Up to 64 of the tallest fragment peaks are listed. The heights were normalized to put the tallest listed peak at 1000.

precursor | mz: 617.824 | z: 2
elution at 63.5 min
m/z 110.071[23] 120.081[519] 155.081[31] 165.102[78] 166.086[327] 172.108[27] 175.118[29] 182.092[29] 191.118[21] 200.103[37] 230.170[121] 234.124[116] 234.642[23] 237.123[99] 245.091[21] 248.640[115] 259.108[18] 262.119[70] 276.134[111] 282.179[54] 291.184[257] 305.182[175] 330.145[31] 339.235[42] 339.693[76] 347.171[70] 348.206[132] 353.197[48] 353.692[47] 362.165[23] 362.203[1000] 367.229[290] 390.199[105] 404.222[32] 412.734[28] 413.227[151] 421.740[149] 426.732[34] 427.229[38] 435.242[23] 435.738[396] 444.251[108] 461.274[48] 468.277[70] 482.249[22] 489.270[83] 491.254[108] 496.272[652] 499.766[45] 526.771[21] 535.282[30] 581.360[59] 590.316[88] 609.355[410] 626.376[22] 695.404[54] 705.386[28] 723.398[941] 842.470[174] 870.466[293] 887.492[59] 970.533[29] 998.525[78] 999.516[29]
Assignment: [TMT6plex]-HEINFQAF
Assignment confidence: near certain, 99%
Other candidates: none
Mods: a TMT 6/10/11-plex tag on the N-terminus | Chemical formula: C55[13C]4H84N13[15N]O15 | Calculated monoisotopic mass: 1233.6345 Da | Explained intensity: 75% | Bonds covered: 7 of 7 | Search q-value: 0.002
Assignments:
ion	m/z
imm H	110.07
imm F	120.08
y1+	166.09
internal-QA-CO	172.11
internal-QA	200.10
whole tag	230.17
internal-NF-CO	234.12
y2+	237.12
internal-NF	262.12
internal-FQ	276.13
a1+	339.24
y3-H2O+	347.17
b4-H2O++	353.20
b4-NH3++	353.69
b4++	362.20
b1+	367.23
b5-H2O++	426.73
b5++	435.74
a2+	468.28
b6-NH3++	491.25
b2+	496.27
b6++	499.77
b7-NH3++	526.77
b7++	535.28
a3+	581.36
b3+	609.36
a4+	695.40
b4-H2O+	705.39
b4+	723.40
a5+	842.47
b5+	870.47
a6+	970.53
b6+	998.53

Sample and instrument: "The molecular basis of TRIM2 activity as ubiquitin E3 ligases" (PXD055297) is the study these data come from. Organisms in this study: Homo sapiens and Mus musculus. The sample: method: TMT isobaric labelling, high pH reversed-phase fractionation, nanoLC-MS/MS DDA; fraction: fraction 10. Protease used: trypsin. Fragmentation method: HCD.